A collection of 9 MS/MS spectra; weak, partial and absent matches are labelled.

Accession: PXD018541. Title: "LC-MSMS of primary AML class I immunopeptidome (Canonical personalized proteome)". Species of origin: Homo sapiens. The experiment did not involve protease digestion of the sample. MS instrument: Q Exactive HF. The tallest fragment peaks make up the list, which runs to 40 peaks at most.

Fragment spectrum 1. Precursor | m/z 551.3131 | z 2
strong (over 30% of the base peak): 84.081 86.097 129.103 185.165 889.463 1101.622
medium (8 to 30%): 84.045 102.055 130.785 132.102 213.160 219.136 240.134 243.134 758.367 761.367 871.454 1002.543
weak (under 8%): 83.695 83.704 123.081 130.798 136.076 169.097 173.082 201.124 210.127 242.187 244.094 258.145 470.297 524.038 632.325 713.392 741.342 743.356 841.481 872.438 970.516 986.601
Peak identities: y1 +L at 132.10, y5 at 632.33, y6 +E at 761.37, y7 +K at 889.46, y8 +L at 1002.54, b2 +VL at 213.16, b4 +KE at 470.30, b7 +KEN at 841.48, b8 +E at 970.52, y2-H2O at 243.13, y6-H2O at 743.36, y7-H2O at 871.45, y7-NH3 at 872.44, a2 at 185.17, prec at 1101.62, int KE-H2O at 240.13, int LK at 242.19, int EN at 244.09, int KE at 258.15, E-H2O immonium at 84.05, K-NH3 immonium at 84.08, L/I immonium at 86.10, E immonium at 102.06
Interpretation: VLKEKENEL
Estimated probability: 98%

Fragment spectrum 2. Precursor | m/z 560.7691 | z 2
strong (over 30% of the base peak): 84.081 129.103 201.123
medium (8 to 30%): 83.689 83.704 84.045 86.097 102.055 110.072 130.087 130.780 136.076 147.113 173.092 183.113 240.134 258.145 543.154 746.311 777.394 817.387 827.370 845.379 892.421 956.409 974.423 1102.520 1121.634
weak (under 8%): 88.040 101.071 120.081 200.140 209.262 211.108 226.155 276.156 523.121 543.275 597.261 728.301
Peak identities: y1 +K at 147.11, y2 +E at 276.16, y6 at 777.39, y7 +D at 892.42, b6 at 746.31, b7 +V at 845.38, b8 +E at 974.42, y1-H2O at 129.10, y1-NH3 at 130.09, y2-H2O at 258.15, b2-H2O at 211.11, b5-H2O at 597.26, b6-H2O at 728.30, b7-H2O at 827.37, b8-H2O at 956.41, a1 at 102.06, a2 at 201.12, a7 at 817.39, E-H2O immonium at 84.05, K-NH3 immonium at 84.08, D immonium at 88.04
Interpretation: EVDDRMVEK
Estimated probability: 95%

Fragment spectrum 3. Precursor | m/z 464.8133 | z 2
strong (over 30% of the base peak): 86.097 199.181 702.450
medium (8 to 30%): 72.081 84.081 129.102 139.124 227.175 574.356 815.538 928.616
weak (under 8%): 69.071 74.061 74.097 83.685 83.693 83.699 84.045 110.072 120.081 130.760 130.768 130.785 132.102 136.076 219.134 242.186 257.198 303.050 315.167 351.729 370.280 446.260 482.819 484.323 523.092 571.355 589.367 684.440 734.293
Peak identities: y1 +L at 132.10, y2 +S at 219.13, y5 +LGG at 446.26, y6 +K at 574.36, y7 +K at 702.45, y7 2+ at 351.73, y8 +I at 815.54, b2 +II at 227.18, b4 2+ +KK at 242.19, y4-H2O at 315.17, y7-H2O at 684.44, a2 at 199.18, prec at 928.62, int KK at 257.20, int IKK at 370.28, K-NH3 immonium at 84.08, L/I immonium at 86.10
Interpretation: IIKKLGGSL
Estimated probability: 95%

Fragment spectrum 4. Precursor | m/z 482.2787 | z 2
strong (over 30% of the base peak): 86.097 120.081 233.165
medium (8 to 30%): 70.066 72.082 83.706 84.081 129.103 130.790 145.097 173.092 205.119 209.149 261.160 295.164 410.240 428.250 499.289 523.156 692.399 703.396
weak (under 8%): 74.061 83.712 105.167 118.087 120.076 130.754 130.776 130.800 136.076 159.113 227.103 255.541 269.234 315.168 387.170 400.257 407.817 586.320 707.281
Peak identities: y1 +V at 118.09, y2 +S at 205.12, y6 at 692.40, b2 +AT at 173.09, b4 +VK at 400.26, a2 at 145.10, P immonium at 70.07, V immonium at 72.08, T immonium at 74.06, K-NH3 immonium at 84.08, Y immonium at 136.08
Interpretation: ATVKYVPSV
Estimated probability: 80%

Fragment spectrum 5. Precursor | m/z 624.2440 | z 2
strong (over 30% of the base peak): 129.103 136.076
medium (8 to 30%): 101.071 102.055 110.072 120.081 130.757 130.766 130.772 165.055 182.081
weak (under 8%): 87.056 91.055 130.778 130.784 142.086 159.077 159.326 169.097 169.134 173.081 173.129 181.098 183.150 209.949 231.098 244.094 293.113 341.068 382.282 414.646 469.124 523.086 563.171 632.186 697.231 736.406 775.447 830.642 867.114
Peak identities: -
Interpretation: no confident match

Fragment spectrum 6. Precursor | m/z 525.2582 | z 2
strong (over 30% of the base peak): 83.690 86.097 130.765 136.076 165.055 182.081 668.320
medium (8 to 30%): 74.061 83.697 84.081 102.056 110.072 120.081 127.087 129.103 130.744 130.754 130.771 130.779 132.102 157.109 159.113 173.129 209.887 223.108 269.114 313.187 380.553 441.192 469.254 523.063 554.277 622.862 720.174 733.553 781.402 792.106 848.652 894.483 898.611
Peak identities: y1 +Y at 182.08, y2 +S at 269.11, b4 at 441.19, b5 +L at 554.28, b6 +N at 668.32, b7 +L at 781.40, T immonium at 74.06, L/I immonium at 86.10, H immonium at 110.07, Y immonium at 136.08
Interpretation: AMTHLNLSY
Estimated probability: 90%

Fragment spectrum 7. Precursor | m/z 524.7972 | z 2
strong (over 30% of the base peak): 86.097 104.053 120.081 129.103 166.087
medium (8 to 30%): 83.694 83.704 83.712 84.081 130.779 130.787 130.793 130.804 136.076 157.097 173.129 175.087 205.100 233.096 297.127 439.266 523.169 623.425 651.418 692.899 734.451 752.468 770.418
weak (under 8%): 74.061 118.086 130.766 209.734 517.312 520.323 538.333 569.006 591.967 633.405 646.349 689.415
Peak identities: y1 +F at 166.09, y2 +M at 297.13, b4 at 439.27, b5 +V at 538.33, b6 +I at 651.42, b7 +T at 752.47, b5-H2O at 520.32, b6-H2O at 633.41, b7-H2O at 734.45, a6 at 623.43, int TM-CO at 205.10, int TM at 233.10, T immonium at 74.06, K-NH3 immonium at 84.08, L/I immonium at 86.10, M immonium at 104.05, F immonium at 120.08
Interpretation: [Gln->pyro-Glu]-QAKKVITMF
Estimated probability: 90%

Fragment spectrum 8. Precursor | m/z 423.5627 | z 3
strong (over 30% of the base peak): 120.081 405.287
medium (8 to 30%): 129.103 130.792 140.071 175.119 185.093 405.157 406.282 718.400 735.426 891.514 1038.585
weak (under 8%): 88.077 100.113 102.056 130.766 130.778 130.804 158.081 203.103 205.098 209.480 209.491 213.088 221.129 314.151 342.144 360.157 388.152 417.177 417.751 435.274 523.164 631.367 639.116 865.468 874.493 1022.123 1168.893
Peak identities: y1 +R at 175.12, y3 +FL at 435.27, y6 +SGR at 735.43, y7 2+ +V at 417.75, y8 +G at 891.51, y9 +F at 1038.59, y5-NH3 at 631.37, y6-NH3 at 718.40, y8-NH3 at 874.49, b2-H2O at 213.09, b3-H2O at 360.16, b4-H2O at 417.18, a1 at 102.06, a2 at 203.10, int FG at 205.10, F immonium at 120.08
Interpretation: ETFGVSGRFLR
Estimated probability: 99%

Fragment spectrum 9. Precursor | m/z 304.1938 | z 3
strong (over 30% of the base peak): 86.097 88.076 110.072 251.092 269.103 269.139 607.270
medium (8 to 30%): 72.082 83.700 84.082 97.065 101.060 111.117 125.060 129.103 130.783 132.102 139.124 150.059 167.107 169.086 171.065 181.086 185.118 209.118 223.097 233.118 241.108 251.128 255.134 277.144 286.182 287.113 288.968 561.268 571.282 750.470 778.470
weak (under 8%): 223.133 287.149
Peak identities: -
Interpretation: no peptide assigned